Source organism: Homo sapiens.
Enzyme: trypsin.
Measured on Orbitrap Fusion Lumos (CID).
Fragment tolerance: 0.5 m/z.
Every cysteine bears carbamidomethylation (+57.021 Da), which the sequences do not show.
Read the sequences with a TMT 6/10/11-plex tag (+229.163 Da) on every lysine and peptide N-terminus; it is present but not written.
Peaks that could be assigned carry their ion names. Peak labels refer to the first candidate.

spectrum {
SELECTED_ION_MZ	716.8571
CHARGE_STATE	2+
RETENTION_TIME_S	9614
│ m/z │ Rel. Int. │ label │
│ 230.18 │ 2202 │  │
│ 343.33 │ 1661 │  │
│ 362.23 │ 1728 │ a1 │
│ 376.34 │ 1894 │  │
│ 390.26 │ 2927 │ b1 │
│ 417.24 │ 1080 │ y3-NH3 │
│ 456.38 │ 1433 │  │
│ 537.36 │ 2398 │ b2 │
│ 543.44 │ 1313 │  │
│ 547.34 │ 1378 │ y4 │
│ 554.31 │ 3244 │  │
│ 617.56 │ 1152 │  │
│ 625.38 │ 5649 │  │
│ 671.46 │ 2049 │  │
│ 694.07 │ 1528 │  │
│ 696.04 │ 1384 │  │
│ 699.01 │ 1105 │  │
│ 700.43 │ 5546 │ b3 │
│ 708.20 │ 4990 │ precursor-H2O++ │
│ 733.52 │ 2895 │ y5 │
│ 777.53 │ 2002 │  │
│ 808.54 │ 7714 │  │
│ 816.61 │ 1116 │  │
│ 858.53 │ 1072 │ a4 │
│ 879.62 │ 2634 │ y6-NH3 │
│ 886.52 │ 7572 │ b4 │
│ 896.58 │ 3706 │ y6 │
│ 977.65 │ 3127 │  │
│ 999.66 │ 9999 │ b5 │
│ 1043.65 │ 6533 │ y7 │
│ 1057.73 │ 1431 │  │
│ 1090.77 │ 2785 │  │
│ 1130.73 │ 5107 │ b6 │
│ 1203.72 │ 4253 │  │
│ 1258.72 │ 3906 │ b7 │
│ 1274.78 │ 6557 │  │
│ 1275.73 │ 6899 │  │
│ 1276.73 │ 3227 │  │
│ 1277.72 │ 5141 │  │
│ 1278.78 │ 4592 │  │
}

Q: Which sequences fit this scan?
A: CFYWLMQR
Estimated confidence: 99%

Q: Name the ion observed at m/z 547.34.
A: Identity of m/z 547.34: y4 - the last 4 residues (LMQR), charge 1+.

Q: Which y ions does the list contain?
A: y4, y5, y6 and y7.

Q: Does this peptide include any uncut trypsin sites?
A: Zero missed sites.

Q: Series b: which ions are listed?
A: b1, b2, b3, b4, b5, b6 and b7.